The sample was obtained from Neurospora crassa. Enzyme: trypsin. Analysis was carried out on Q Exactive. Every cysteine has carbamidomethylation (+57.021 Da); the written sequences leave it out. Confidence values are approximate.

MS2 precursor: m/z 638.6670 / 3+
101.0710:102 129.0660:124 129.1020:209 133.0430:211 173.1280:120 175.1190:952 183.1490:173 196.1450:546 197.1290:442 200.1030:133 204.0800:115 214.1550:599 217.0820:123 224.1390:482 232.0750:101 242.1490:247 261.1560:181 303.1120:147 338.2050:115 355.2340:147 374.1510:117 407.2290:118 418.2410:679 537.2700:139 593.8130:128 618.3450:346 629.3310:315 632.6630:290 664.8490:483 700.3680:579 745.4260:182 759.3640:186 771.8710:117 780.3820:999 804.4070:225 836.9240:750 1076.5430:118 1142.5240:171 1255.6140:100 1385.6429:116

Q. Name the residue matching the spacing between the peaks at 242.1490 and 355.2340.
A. Measured gap 113.0850 versus residue mass 113.0841: a match to leucine or isoleucine (L/I).

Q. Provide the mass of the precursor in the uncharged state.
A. Neutral mass: 1912.979 Da; formula: (m/z − 1.00728) × 3.

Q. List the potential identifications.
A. QLICAAAIGTRPEDKDR, very strong

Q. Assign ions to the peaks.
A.
mz,ion
101.0710,a1
133.0430,immonium C(cam)
175.1190,y1
204.0800,int. CA-CO
214.1550,a2
224.1390,b2-H2O
232.0750,int. CA
242.1490,b2
303.1120,int. CAA
338.2050,b3-NH3
355.2340,b3
374.1510,int. CAAA
418.2410,y3
537.2700,y9++
593.8130,y10++
629.3310,y11++
632.6630,precursor-H2O+++
664.8490,y12++
700.3680,y13++
759.3640,y6
771.8710,y14-NH3++
780.3820,y14++
804.4070,b15-NH3++
836.9240,y15++

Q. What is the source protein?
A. Inosine-5'-monophosphate dehydrogenase (NCU03117, Q7SFX7), residues 252 to 268.

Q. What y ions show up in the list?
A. y1, y3, y6, y9, y10, y11, y12, y13, y14 and y15.